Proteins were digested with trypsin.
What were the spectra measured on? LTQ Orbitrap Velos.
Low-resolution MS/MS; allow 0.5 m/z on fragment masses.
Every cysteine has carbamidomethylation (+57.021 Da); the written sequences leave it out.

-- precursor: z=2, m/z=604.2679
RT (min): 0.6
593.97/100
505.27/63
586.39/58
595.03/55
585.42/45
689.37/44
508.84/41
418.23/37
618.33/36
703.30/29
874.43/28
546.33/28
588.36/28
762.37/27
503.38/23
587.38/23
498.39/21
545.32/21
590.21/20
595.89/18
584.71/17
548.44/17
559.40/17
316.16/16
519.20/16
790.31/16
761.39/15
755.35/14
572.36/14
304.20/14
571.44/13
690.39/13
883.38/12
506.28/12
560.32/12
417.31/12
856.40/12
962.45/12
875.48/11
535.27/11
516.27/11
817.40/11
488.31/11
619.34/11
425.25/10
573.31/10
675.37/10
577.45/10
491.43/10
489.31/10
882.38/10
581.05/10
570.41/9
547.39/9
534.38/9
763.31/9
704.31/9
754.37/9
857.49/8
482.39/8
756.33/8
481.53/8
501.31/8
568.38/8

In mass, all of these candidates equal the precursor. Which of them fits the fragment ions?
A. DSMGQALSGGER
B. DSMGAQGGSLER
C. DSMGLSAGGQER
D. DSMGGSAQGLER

A

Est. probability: 99%
Peak annotations:
304.20 → y2
418.23 → y4
505.27 → y5
618.33 → y6
689.37 → y7
817.40 → y8
874.43 → y9
503.38 → y10 2+
519.20 → b5
590.21 → b6
703.30 → b7
790.31 → b8
856.40 → y9-H2O
316.16 → b3-H2O
501.31 → b5-H2O
506.28 → y5 iso1
619.34 → y6 iso1
690.39 → y7 iso1
704.31 → b7 iso1
875.48 → y9 iso1